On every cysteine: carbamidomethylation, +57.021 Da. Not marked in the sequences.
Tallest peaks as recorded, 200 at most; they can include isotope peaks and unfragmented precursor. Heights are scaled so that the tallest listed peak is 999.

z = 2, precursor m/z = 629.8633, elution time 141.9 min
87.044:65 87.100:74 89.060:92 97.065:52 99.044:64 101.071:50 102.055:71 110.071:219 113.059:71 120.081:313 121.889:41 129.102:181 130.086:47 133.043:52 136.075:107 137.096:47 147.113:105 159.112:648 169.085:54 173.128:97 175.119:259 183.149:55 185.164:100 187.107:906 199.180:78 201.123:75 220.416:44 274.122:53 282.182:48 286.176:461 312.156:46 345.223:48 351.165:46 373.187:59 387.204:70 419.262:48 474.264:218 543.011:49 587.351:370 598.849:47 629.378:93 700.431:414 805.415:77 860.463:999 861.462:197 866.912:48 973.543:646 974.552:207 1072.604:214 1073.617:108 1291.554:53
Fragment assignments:
| m/z | ion |
|---|---|
| 102.055 | immonium E |
| 133.043 | immonium C(cam) |
| 159.112 | a2 |
| 175.119 | y1 |
| 187.107 | b2 |
| 274.122 | int LC |
| 286.176 | b3 |
| 345.223 | y3 |
| 373.187 | int VLC |
| 387.204 | int LCL |
| 474.264 | y4 |
| 587.351 | y5 |
| 700.431 | y6 |
| 860.463 | y7 |
| 861.462 | y7 13C |
| 973.543 | y8 |
| 974.552 | y8 13C |
| 1072.604 | y9 |
Best candidate: SVVLCLLEVAR (70%) / SVVLCLLELGR (30%)
Neutral mass: 1257.712 Da

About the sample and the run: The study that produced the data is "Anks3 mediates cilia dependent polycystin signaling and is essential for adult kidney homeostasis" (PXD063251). The specimen is from Mus musculus. The study asks how Anks3 mediates cilia-dependent polycystin signaling in the kidney. Anks3 was immunoprecipitated from primary kidney cell cultures of an inducible Pkd1 conditional mouse line, with (Pkd1 knockout) or without (wild type) in vitro doxycycline induction, three mice each. The Anks3 interactors and phosphorylation changes were compared by label-free proteomics. The sample: strain: Pkd1 flox/flox; Pax8rtTA; TetOCre; material: primary kidney cell culture; extract: anti-Anks3 immunoprecipitate, 75 kDa gel band. Protease used: trypsin. Spectra from Q Exactive Plus.